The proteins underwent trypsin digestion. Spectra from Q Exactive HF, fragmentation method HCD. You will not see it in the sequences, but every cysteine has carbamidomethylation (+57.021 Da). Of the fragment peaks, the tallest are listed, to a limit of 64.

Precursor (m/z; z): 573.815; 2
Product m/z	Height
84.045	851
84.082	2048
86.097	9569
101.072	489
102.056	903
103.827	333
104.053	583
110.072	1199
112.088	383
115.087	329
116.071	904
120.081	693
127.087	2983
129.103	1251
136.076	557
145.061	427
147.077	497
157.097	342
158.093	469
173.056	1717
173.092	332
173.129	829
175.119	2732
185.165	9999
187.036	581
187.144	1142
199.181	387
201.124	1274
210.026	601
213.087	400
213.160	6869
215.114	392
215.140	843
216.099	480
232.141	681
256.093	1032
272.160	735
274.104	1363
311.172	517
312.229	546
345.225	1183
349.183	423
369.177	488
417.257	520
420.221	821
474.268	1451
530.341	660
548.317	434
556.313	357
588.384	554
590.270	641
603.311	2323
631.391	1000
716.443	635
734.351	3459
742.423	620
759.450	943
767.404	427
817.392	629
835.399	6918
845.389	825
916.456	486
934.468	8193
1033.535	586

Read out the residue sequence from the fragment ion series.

Neutral mass 1145.615 Da (precursor m/z 573.815, 2+).

Reading the y ions from the C-terminus, with water plus a proton (19.018) as the start:
y1 175.119: +156.101 = R
y2 232.141: +57.022 = G
y3 345.225: +113.084 = L/I
y4 474.268: +129.043 = E
y5 603.311: +129.043 = E
y6 734.351: +131.040 = M
y7 835.399: +101.048 = T
y8 934.468: +99.069 = V
y9 1033.535: +99.067 = V
Delta (MH+ - last y): 113.09 = L/I

b series, read from the N-terminus, starting from a proton (1.007):
b2 213.160: +212.153 = a mass that would fit L/I + V
b3 312.229: +99.069 = V

So the match is LVVTMEELGR, and its mass works out to 1145.611 Da. The masses do not tell L from I, so that choice is not read from the ladders.

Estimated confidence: confident
Fragment matches: y1 (175.119) | y2 (232.141) | y3 (345.225) | y4 (474.268) | y5 (603.311) | y6 (734.351) | y7 (835.399) | y8 (934.468) | y9 (1033.535) | b2 (213.160) | b3 (312.229) | y1-NH3 (158.093) | y2-NH3 (215.114) | y7-H2O (817.392) | y8-H2O (916.456) | a2 (185.165) | int VT-CO (173.129) | int VT (201.124) | imm E-H2O (84.045) | imm L/I (86.097) | imm E (102.056) | imm M (104.053) | imm R-NH3 (112.088)